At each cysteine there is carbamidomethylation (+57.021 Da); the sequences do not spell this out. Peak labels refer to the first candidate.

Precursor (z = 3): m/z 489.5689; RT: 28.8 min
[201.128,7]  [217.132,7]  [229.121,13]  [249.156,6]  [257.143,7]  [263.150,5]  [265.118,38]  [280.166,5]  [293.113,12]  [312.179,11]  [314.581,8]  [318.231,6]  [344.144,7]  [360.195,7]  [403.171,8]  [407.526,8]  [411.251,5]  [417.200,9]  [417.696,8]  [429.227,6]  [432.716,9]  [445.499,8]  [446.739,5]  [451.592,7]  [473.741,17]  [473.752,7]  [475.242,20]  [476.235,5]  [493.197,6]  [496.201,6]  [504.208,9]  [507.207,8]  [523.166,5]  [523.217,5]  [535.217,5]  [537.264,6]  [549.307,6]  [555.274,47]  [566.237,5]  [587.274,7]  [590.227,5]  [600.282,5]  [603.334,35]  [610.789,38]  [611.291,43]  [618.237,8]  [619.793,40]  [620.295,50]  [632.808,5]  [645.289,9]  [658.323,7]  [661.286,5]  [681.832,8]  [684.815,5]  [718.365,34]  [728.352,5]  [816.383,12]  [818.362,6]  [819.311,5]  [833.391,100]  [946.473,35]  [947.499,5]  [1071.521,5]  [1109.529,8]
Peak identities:
* 312.179 = y2 +HR
* 475.242 = y3 +Y
* 603.334 = y4 +K
* 718.365 = y5 +D
* 833.391 = y6 +D
* 417.200 = y6^2
* 946.473 = y7 +I
* 473.741 = y7^2
* 1109.529 = y8 +Y
* 555.274 = y8^2
* 619.793 = y9^2 +E
* 229.121 = b2 +DI
* 610.789 = y9-H2O^2
* 611.291 = y9-NH3^2
* 265.118 = internal-EY-CO
* 293.113 = internal-EY
* 344.144 = internal-IDD
* 429.227 = internal-KYH
* 507.207 = internal-YIDD
* 620.295 = y9^2 iso1
Rank 1: DIEYIDDKYHR
Certainty: 99%
PTMs: none; Formula: C65H95N17O22; Monoisotopic mass: 1465.6838 Da; Precursor mass error: +0.8 ppm; Matched intensity: 67%; Neutral mass: 1465.685 Da; Stretches of unproven order: D1-I2, H10-R11

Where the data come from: This sample is of Adineta vaga origin. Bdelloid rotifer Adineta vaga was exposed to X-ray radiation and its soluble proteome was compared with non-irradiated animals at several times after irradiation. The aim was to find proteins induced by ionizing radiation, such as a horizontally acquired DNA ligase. Conditions of this sample: material: whole animal soluble protein extract. Digest: trypsin. Mass spectrometer: timsTOF Pro.